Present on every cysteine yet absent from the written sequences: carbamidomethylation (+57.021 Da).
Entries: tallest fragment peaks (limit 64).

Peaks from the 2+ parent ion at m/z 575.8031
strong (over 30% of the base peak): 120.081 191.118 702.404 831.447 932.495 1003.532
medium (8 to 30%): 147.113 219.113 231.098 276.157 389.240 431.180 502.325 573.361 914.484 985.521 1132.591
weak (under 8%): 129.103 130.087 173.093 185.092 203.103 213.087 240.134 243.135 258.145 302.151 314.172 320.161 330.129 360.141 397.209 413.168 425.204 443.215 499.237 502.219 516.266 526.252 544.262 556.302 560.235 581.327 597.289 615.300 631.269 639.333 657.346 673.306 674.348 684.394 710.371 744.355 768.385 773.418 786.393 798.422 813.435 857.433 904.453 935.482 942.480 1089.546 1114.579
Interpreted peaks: y8 (932.495), F immonium (120.081), a2 (191.118), y6 (702.404), y9 (1003.532), y7 (831.447), b2 (219.113), y9-18 (985.521), y5 (573.361), y3 (389.240), y4 (502.325), y8-18 (914.484), y2 (276.157), internal-ATEE (431.180), internal-TE (231.098), y1 (147.113), internal-TE-28 (203.103), y2-18 (258.145), y7-18 (813.435), b3 (320.161), y6-18 (684.394), internal-TEE (360.141), internal-TE-18 (213.087), b7-18 (744.355), y1-18 (129.103), internal-EAL (314.172), internal-EEA (330.129), internal-EEAL (443.215), b3-18 (302.151), y1-17 (130.087), internal-AT (173.093), b6-18 (631.269), internal-LE (243.135), b5-18 (560.235)
Peptide candidates:
1) FATEEALLEK - 99%
Elemental formula: C52H83N11O18
Calculated mass: 1149.5918 Da
Mass error: -0.1 ppm
Matched intensity: 85%
Bonds covered: 9 of 9
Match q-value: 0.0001

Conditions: Organisms in this study: Spodoptera frugiperda and Trichoplusia ni. Experimental condition: strain: High Five; material: cells; extract: tryptic peptides, high pH reversed-phase prefractionated; method: MaxQuant Andromeda peak list, HCD FTMS. Proteolysis: trypsin. Fragment m/z values are singly charged equivalents where a charge could be assigned, and as recorded otherwise.